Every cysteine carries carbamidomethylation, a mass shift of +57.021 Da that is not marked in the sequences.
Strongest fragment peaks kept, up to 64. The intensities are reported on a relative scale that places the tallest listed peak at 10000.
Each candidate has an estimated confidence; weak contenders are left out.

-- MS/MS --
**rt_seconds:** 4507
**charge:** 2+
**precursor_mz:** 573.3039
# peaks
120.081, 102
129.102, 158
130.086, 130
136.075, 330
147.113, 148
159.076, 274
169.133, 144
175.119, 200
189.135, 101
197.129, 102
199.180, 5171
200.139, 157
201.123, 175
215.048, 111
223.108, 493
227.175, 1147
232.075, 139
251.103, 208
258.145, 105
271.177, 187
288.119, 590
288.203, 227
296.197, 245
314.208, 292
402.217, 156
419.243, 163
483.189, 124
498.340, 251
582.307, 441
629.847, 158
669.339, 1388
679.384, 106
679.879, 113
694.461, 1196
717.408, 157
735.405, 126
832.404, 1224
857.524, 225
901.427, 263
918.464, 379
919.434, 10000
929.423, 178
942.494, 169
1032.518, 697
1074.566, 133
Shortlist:
#1 LISYSYMVR(me) | 90%
Error: -1.6 ppm
Intensity explained: 80%
Backbone bonds with an ion: 8 of 8
Protein match: Epoxide hydrolase 1 (EPHX1, P07099)
Residues: 420-428
Neutral mass: 1144.593 Da
Annotated peaks:
- 136.075: Imm-Y
- 189.135: y1
- 199.180: a2
- 201.123: IS internal
- 223.108: SY-CO internal
- 227.175: b2
- 251.103: SY internal
- 271.177: y2-NH3
- 288.203: y2
- 296.197: b3-H2O
- 314.208: b3
- 402.217: y3-NH3
- 419.243: y3
- 582.307: y4
- 669.339: y5
- 832.404: y6
- 901.427: y7-H2O
- 919.434: y7
- 1032.518: y8

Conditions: Species of origin: Homo sapiens. The protein sample was treated with trypsin for digestion. Instrument for these spectra: Orbitrap Fusion Lumos.